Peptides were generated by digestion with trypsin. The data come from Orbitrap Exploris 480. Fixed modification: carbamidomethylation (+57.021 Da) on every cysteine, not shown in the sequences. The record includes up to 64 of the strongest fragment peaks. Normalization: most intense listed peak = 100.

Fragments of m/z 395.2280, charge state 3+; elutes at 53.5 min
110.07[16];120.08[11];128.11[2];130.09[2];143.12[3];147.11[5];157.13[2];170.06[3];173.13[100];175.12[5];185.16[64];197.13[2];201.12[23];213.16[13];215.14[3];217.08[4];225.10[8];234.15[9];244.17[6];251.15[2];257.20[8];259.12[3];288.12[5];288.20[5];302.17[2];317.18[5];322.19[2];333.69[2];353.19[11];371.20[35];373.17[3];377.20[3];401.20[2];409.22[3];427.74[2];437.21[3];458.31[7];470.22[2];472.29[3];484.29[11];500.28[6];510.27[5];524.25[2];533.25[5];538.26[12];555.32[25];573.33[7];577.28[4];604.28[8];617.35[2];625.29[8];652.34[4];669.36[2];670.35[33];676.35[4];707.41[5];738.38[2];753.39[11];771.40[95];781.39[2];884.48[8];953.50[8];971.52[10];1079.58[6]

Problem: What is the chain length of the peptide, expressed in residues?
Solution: The peptide has 11 residues.

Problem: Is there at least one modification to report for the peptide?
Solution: Modifications to report: none.

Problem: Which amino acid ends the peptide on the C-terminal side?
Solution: Lysine, K.

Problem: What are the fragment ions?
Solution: 147.11 = y(1), 234.15 = y(2), 371.20 = y(3), 484.29 = y(4), 555.32 = y(5), 670.35 = y(6), 771.40 = y(7), 884.48 = y(8), 971.52 = y(9), 213.16 = b(2), 130.09 = y(1)-NH3, 353.19 = y(3)-H2O, 652.34 = y(6)-H2O, 753.39 = y(7)-H2O, 377.20 = y(7)-H2O++, 953.50 = y(9)-H2O, 185.16 = a(2), 173.13 = int IS-CO, 197.13 = int LT-H2O, 201.12 = int IS, 215.14 = int LT, 217.08 = int TD, 225.10 = int HS, 251.15 = int IH, 288.12 = int TDA, 302.17 = int SLT, 322.19 = int AIH, 401.20 = int LTDA, 409.22 = int AIHS, 437.21 = int DAIH, 110.07 = H immonium

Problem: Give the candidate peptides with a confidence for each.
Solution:
  VISLTDAIHSK [0.99]

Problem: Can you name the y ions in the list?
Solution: y1, y2, y3, y4, y5, y6, y7, y8 and y9.

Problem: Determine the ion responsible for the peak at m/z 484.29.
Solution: It is y(4) at m/z 484.29: the last 4 residues (IHSK), charge 1+.